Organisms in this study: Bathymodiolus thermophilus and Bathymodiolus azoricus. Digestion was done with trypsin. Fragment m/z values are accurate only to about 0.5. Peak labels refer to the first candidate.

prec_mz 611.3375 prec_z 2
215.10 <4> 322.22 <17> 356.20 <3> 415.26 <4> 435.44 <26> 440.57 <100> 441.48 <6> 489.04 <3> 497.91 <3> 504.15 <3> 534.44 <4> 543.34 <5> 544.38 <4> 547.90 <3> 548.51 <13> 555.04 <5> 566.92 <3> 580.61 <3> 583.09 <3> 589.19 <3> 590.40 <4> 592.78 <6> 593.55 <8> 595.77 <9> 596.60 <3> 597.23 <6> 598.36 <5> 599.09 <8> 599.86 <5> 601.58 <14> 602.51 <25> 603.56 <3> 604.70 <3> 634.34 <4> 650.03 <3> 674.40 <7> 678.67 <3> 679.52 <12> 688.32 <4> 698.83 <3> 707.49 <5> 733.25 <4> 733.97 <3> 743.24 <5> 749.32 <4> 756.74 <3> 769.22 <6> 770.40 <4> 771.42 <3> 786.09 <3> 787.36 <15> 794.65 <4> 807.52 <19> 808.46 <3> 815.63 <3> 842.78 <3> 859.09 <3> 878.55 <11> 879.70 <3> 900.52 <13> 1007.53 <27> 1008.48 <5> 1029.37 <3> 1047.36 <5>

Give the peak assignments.
322.22	y2 +FR
435.44	y3 +L
548.51	y4 +L
679.52	y5 +M
807.52	y6 +Q
878.55	y7 +A
1007.53	y8 +E
215.10	b2 +IT
415.26	b4 +EA
543.34	b5 +Q
674.40	b6 +M
787.36	b7 +L
900.52	b8 +L
602.51	prec-H2O++
808.46	y6 isotope
879.70	y7 isotope
1008.48	y8 isotope

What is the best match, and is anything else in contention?
ITEAQMLLFR (very strong)